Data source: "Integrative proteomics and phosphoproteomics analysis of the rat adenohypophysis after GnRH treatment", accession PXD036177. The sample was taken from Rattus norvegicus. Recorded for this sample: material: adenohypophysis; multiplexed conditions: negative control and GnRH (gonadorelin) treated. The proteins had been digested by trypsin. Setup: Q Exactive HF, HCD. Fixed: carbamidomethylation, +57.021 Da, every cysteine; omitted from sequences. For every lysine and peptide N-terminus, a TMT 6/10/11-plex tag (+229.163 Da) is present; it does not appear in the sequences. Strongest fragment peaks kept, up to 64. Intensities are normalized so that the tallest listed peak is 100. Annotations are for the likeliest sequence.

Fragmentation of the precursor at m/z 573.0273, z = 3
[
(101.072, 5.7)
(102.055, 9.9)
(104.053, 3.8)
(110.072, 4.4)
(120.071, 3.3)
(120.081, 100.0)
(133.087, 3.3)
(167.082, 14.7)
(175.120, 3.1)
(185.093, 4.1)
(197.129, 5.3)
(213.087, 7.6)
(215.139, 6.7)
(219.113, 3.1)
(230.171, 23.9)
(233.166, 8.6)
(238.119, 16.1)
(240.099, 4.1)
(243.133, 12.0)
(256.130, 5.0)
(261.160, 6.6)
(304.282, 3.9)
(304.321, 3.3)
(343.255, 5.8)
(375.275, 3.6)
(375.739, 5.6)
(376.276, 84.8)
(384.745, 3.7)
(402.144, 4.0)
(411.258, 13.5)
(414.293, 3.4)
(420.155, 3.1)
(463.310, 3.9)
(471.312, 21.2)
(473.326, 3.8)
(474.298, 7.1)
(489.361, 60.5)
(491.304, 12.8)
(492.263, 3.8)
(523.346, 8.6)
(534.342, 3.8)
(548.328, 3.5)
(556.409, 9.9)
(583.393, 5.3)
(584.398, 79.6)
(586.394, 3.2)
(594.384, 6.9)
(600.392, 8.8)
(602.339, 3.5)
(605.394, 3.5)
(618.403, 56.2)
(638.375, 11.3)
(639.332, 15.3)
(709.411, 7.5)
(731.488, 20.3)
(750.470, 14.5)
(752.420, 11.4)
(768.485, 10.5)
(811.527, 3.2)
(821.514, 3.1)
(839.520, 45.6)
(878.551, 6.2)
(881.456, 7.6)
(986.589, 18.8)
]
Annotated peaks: 102.055 (immonium E); 120.081 (immonium F); 167.082 (int PS-H2O); 185.093 (int PS); 215.139 (int LE-CO); 219.113 (int AF); 230.171 (intact tag); 233.166 (int FL-CO); 238.119 (int PSA-H2O); 243.133 (int LE); 256.130 (int PSA); 261.160 (int FL); 343.255 (b(1)); 376.276 (y(1)); 414.293 (b(2)); 471.312 (b(3)); 489.361 (y(2)); 584.398 (b(4)); 600.392 (y(3)-H2O); 618.403 (y(3)); 731.488 (y(4)); 750.470 (b(6)-H2O); 768.485 (b(6)); 811.527 (a(7)); 821.514 (b(7)-H2O); 839.520 (b(7)); 878.551 (y(5)); 986.589 (b(8))
First choice: IAGIPSAFLELK
Reliability: very strong
Formula: C76[13C]8H139N15[15N]2O20
Intensity explained: 75%
Measured neutral mass: 1716.060 Da
Order taken from the database: P5-S6